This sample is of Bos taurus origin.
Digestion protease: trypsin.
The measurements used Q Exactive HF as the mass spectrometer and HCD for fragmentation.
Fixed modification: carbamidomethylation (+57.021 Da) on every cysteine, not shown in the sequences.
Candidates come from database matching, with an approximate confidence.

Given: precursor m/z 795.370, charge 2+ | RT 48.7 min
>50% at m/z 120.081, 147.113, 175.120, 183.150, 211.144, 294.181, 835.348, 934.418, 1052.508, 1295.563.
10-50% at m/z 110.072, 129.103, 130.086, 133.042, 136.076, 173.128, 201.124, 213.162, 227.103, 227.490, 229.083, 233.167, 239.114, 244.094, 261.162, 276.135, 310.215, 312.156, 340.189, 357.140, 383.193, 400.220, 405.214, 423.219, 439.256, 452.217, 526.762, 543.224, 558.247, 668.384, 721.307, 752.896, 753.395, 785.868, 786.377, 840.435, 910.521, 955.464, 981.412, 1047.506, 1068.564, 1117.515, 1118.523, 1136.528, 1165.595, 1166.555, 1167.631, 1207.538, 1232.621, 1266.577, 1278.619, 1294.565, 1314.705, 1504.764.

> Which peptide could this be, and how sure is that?
(pyro)-QSLACIVNYHMDR
How sure: near certain
Other possibilities: none

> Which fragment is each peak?
175.120 y1+; 558.247 y4+; 721.307 y5+; 835.348 y6+; 934.418 y7+; 1047.506 y8+; 1207.538 y9+; 312.156 b3+; 383.193 b4+; 543.224 b5+; 110.072 imm H; 133.042 imm C(cam); 136.076 imm Y

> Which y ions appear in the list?
y1, y4, y5, y6, y7, y8 and y9.

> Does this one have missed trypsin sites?
No missed sites.

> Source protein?
Nectin-1 (NECTIN1, A0AAA9SIV1), residues 222 to 234 (shared; other genes: 1).